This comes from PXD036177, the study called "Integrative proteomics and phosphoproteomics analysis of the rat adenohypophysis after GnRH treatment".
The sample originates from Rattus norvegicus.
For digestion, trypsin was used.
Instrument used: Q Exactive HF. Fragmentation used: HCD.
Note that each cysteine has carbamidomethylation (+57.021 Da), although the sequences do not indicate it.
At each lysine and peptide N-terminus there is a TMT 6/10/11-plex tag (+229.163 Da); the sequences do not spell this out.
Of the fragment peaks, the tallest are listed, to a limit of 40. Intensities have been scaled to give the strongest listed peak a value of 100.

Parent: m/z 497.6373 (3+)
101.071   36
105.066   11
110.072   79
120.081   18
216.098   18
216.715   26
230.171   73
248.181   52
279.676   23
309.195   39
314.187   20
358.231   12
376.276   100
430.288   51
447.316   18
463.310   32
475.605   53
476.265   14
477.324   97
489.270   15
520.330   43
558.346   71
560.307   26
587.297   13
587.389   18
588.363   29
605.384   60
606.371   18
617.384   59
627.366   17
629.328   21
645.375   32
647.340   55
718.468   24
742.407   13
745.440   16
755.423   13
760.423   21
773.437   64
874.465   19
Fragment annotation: 376.276: y1 +K; 477.324: y2 +T; 605.384: y3 +Q; 718.468: y4 +L; 430.288: b2 +SL; 558.346: b3 +Q; 645.375: b4 +S; 773.437: b5 +Q; 627.366: b4-18; 755.423: b5-18; 617.384: a4; 745.440: a5; 101.071: Q immonium; 230.171: whole tag
First choice: SLQSQLQTK
Est. probability: 0.99
PTMs: only the fixed ones
Theoretical neutral mass: 1489.8870 Da
Precursor error: +2.1 ppm
Matched intensity: 50%
Backbone bonds with an ion: 7 of 8
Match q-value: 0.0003
From protein: Golgin B1 (Golgb1, G3V6A8)
Organism: Rattus norvegicus
Measured neutral mass: 1489.890 Da